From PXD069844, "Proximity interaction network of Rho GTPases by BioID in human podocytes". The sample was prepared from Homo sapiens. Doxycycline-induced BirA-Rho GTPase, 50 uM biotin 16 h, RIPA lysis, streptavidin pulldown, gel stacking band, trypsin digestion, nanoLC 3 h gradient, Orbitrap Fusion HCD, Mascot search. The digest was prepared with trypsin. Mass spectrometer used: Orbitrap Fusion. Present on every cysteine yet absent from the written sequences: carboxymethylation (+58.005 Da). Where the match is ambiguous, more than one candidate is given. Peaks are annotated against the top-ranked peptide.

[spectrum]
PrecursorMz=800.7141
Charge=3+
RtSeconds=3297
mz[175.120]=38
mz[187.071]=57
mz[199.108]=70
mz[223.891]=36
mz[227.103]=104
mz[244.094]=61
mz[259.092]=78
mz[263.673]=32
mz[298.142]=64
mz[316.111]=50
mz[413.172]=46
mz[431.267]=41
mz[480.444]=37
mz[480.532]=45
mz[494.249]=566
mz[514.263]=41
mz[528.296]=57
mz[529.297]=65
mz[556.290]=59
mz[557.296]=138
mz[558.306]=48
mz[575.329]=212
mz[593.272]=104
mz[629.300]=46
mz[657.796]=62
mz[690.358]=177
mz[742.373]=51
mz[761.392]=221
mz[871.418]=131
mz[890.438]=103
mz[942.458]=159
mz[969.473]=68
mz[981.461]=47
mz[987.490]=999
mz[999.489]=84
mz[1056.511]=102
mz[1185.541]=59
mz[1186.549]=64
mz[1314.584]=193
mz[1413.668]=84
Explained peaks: y1 = 175.120 | y6 = 575.329 | y7 = 690.358 | y8 = 761.392 | y9 = 890.438 | y10 = 987.490 | y10++ = 494.249 | b5 = 514.263 | b6 = 629.300 | b7 = 742.373 | b8 = 871.418 | b9 = 942.458 | b10 = 999.489 | b11 = 1056.511 | b12 = 1185.541 | b12++ = 593.272 | b13 = 1314.584 | b13++ = 657.796 | b14 = 1413.668 | y6-NH3 = 558.306 | y10-H2O = 969.473 | b10-H2O = 981.461 | int. AD = 187.071 | int. PE-CO = 199.108 | int. PE = 227.103 | int. GGE = 244.094 | int. EE = 259.092 | int. PEA = 298.142 | int. PEAN(+0.98) = 413.172 | b12 iso1 = 1186.549
Proposed peptide: KGQEADLEAGGEEVPEAN(+0.98)GSAGKR 95%
PTMs: deamidation on N18 | Matched intensity: 88% | Cleavages seen: 15 of 23 | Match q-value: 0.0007 | Organism: Homo sapiens | Order not shown by the fragments: K1-A5, G19-K23